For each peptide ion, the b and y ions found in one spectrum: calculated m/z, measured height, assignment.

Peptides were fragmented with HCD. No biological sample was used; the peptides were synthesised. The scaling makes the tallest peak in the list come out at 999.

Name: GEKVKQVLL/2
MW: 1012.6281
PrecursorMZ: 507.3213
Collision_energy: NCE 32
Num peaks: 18
132.102 383 y(1)
187.071 404 b(2)
245.186 680 y(2)
315.166 170 b(3)
335.698 149 b(6)^2
344.254 21 y(3)
385.232 510 b(7)^2
414.235 595 b(4)
414.289 191 y(7)^2
441.774 553 b(8)^2
472.313 64 y(4)
542.330 191 b(5)
600.408 298 y(5)
670.388 425 b(6)
699.476 234 y(6)
769.457 999 b(7)
827.571 234 y(7)
882.541 319 b(8)

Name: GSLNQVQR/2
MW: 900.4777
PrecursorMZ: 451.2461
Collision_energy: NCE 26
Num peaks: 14
145.061 90 b(2)
175.119 230 y(1)
258.145 40 b(3)
265.656 20 y(4)^2
303.178 320 y(2)
322.677 60 y(5)^2
372.188 60 b(4)
379.219 150 y(6)^2
402.246 410 y(3)
500.246 20 b(5)
530.305 430 y(4)
599.315 30 b(6)
644.347 999 y(5)
757.432 160 y(6)

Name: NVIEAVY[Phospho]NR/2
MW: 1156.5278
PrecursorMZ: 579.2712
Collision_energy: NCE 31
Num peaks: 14
175.119 50 y(1)
214.119 759 b(2)
289.162 30 y(2)
316.134 20 y(4)^2
327.203 210 b(3)
351.652 20 y(5)^2
456.245 50 b(4)
472.716 40 y(7)^2
527.282 20 b(5)
532.192 230 y(3)
631.260 280 y(4)
702.297 719 y(5)
831.340 589 y(6)
944.424 999 y(7)

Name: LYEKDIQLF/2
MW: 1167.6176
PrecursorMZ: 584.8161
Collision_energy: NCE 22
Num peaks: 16
166.086 490 y(1)
277.155 280 b(2)
279.170 529 y(2)
406.197 60 b(3)
407.229 50 y(3)
445.735 519 b(7)^2
502.277 470 b(8)^2
528.274 30 y(8)^2
534.292 20 b(4)
649.319 30 b(5)
762.403 120 b(6)
763.435 100 y(6)
890.462 999 b(7)
892.477 440 y(7)
1003.546 430 b(8)
1055.541 90 y(8)

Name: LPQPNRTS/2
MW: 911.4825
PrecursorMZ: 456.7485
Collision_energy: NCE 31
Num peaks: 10
106.050 10 y(1)
211.144 50 b(2)
287.651 20 y(5)^2
339.203 10 b(3)
363.199 20 y(3)
400.206 280 y(7)^2
477.242 20 y(4)
574.294 999 y(5)
702.353 190 y(6)
799.406 130 y(7)

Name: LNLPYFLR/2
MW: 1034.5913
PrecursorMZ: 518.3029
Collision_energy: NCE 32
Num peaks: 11
175.119 40 y(1)
228.134 579 b(2)
288.203 10 y(2)
341.218 40 b(3)
348.197 130 y(5)^2
404.739 20 y(6)^2
435.271 50 y(3)
598.335 160 y(4)
695.388 999 y(5)
808.472 210 y(6)
922.515 110 y(7)

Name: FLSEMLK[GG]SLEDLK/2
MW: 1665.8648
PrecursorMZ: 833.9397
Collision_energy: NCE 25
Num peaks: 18
147.113 250 y(1)
260.197 350 y(2)
261.160 350 b(2)
375.224 180 y(3)
477.234 110 b(4)
504.266 310 y(4)
608.275 190 b(5)
703.863 729 y(11)^2
704.383 999 y(6)
721.359 160 b(6)
946.520 529 y(7)
963.497 320 b(7)
1059.604 330 y(8)
1163.613 100 b(9)
1190.645 210 y(9)
1292.656 120 b(10)
1406.720 340 y(11)
1407.682 350 b(11)

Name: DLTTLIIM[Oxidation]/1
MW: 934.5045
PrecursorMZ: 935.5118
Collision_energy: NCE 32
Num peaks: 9
166.053 679 y(1)
229.118 396 b(2)
279.137 999 y(2)
330.166 302 b(3)
392.221 264 y(3)
431.214 490 b(4)
505.305 94 y(4)
544.298 999 b(5)
657.382 302 b(6)

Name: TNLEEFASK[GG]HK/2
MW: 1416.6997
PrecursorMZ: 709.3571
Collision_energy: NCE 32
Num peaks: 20
147.113 90 y(1)
216.098 999 b(2)
284.172 250 y(2)
329.182 270 b(3)
416.227 30 y(6)^2
458.225 90 b(4)
480.749 40 y(7)^2
526.310 130 y(3)
545.270 60 y(8)^2
587.267 40 b(5)
601.812 220 y(9)^2
613.342 330 y(4)
658.833 40 y(10)^2
684.379 410 y(5)
734.336 30 b(6)
805.373 20 b(7)
831.447 500 y(6)
960.490 589 y(7)
1089.532 589 y(8)
1202.616 300 y(9)

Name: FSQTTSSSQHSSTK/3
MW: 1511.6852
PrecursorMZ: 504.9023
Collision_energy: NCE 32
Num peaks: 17
147.113 340 y(1)
235.108 220 b(2)
335.193 240 y(3)
422.225 440 y(4)
431.207 230 y(8)^2
464.214 190 b(4)
474.723 599 y(9)^2
525.247 539 y(10)^2
559.283 450 y(5)
575.770 549 y(11)^2
683.316 400 y(13)^2
687.342 190 y(6)
774.374 310 y(7)
861.406 519 y(8)
948.438 999 y(9)
1049.486 370 y(10)
1150.533 599 y(11)

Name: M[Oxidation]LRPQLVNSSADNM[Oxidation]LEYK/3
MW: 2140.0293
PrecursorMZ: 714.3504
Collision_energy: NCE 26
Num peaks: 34
147.113 120 y(1)
261.127 10 b(2)
310.176 320 y(2)
321.673 190 b(5)^2
378.215 609 b(6)^2
407.194 20 y(6)^2
417.228 90 b(3)
427.749 330 b(7)^2
439.219 90 y(3)
464.708 20 y(7)^2
484.771 330 b(8)^2
500.226 60 y(8)^2
528.287 340 b(9)^2
543.742 30 y(9)^2
552.303 90 y(4)
587.258 80 y(10)^2
642.339 330 b(5)
644.280 30 y(11)^2
699.338 60 y(5)
755.423 999 b(6)
795.374 90 b(14)^2
813.381 150 y(6)
814.385 60 y(14)^2
851.916 50 b(15)^2
854.492 639 b(7)
928.408 470 y(7)
968.535 190 b(8)
999.445 470 y(8)
1055.567 80 b(9)
1086.477 330 y(9)
1142.599 30 b(10)
1173.509 230 y(10)
1287.552 370 y(11)
1386.621 30 y(12)

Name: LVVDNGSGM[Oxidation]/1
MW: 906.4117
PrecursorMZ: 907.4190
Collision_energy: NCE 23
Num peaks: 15
166.053 30 y(1)
213.160 50 b(2)
223.075 90 y(2)
310.107 70 y(3)
312.228 30 b(3)
367.128 170 y(4)
427.255 50 b(4)
481.171 490 y(5)
541.298 290 b(5)
596.198 839 y(6)
598.320 200 b(6)
685.352 370 b(7)
695.266 999 y(7)
742.373 230 b(8)
794.335 30 y(8)

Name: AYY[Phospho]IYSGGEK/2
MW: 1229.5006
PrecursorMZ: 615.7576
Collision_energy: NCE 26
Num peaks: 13
147.113 40 y(1)
235.108 280 b(2)
333.177 20 y(3)
390.198 90 y(4)
477.230 230 y(5)
478.137 509 b(3)
580.239 579 y(9)^2
591.221 140 b(4)
640.294 420 y(6)
753.378 390 y(7)
841.317 10 b(6)
996.407 999 y(8)
1159.471 30 y(9)

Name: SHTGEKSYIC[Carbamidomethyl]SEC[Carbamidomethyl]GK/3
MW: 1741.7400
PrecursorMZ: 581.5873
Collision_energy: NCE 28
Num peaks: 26
147.113 40 y(1)
204.134 40 y(2)
225.098 390 b(2)
326.146 50 b(3)
364.165 70 y(3)
370.639 40 y(6)^2
427.181 20 y(7)^2
445.704 40 b(8)^2
493.208 30 y(4)
502.246 40 b(9)^2
512.210 40 b(5)
580.240 130 y(5)
582.261 999 b(10)^2
616.276 30 y(10)^2
640.305 40 b(6)
680.797 20 y(11)^2
709.308 150 y(12)^2
727.337 20 b(7)
740.270 290 y(6)
759.832 559 y(13)^2
798.825 20 b(14)^2
853.354 110 y(7)
890.400 40 b(8)
1016.418 40 y(8)
1103.450 50 y(9)
1231.545 10 y(10)